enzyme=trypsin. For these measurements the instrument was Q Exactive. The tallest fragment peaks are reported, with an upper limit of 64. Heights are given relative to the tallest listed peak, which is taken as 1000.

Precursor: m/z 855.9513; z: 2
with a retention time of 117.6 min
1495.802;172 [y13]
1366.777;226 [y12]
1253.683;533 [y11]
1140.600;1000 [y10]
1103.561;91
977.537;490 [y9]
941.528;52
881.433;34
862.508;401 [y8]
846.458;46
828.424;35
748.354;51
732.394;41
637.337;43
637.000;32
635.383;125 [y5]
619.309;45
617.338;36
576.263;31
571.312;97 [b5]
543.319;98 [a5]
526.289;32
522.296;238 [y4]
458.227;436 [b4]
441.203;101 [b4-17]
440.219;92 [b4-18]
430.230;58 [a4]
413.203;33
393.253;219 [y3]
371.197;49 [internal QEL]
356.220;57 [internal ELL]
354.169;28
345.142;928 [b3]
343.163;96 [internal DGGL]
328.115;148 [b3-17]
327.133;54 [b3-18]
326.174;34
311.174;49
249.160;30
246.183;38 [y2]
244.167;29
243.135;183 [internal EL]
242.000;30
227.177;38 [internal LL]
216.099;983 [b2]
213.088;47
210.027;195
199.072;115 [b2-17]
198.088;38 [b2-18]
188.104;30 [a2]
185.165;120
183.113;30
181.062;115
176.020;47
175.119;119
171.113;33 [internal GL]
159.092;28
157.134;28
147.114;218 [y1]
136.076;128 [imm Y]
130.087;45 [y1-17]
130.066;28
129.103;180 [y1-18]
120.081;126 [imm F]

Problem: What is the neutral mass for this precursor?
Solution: From (m/z − 1.00728) × 2 we get 1709.888 Da.

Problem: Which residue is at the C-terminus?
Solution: Lysine, written K.

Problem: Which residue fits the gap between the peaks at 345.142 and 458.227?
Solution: The two peaks differ by 113.085; this matches leucine or isoleucine (L/I), residue mass 113.084.

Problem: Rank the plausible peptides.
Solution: SQELLYDGGLIEFVK (confidence 99%)

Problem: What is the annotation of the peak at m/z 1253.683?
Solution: The m/z 1253.683 peak is y11, meaning the last 11 residues (LYDGGLIEFVK), charge 1+.

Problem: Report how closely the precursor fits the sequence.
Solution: Calculated m/z: 855.9511; error: +0.3 ppm.